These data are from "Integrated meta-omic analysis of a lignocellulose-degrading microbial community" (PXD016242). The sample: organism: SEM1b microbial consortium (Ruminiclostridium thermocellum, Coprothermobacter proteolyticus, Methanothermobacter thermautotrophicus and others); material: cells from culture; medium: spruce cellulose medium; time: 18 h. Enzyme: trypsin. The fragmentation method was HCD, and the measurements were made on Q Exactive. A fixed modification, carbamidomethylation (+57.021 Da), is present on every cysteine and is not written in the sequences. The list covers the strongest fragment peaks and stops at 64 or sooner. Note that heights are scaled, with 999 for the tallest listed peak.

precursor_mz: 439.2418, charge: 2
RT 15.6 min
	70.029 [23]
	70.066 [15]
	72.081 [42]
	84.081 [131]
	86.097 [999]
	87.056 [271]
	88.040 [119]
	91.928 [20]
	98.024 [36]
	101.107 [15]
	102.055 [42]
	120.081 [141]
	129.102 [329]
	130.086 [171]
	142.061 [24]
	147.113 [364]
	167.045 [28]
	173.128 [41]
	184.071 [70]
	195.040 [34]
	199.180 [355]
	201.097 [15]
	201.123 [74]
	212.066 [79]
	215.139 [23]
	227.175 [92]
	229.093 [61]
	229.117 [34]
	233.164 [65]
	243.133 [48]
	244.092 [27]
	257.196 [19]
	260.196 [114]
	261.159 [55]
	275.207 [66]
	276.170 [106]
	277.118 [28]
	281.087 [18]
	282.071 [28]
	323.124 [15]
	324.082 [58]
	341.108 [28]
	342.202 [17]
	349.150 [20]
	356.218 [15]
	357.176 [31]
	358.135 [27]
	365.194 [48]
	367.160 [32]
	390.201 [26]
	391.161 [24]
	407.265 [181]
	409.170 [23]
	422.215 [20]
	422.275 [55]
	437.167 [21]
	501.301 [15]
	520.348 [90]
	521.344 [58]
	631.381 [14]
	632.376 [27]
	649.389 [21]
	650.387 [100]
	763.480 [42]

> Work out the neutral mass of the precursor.
The calculation (m/z − 1.00728) × 2 returns 876.469 Da.

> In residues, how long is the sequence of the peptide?
7 residues.

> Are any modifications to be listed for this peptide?
No, nothing to report.

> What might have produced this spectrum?
NNEIFIK
Posterior probability: 99%

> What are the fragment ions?
imm L/I = 86.097, y1 = 147.113, y1-H2O = 129.102, a1 = 87.056, y3 = 407.265, y1-NH3 = 130.086, imm F = 120.081, imm K-NH3 = 84.081, y2 = 260.196, y4 = 520.348, b2-NH3 = 212.066, int. IF-CO = 233.164, b2 = 229.093, int. IF = 261.159, int. EI = 243.133, imm E = 102.055, int. NEI = 357.176, b3-NH3 = 341.108, int. NE = 244.092, b3 = 358.135, int. EIF = 390.201, int. EI-CO = 215.139, y5 = 649.389, a2 = 201.097, imm K = 101.107, y5-H2O = 631.381
Further peaks fit a co-eluting peptide: LLEVFKK/2 at m/z 438.78, with b2 = 227.175, y2 = 275.207, b3 = 356.218, y3 = 422.275, y4 = 521.344, y5 = 650.387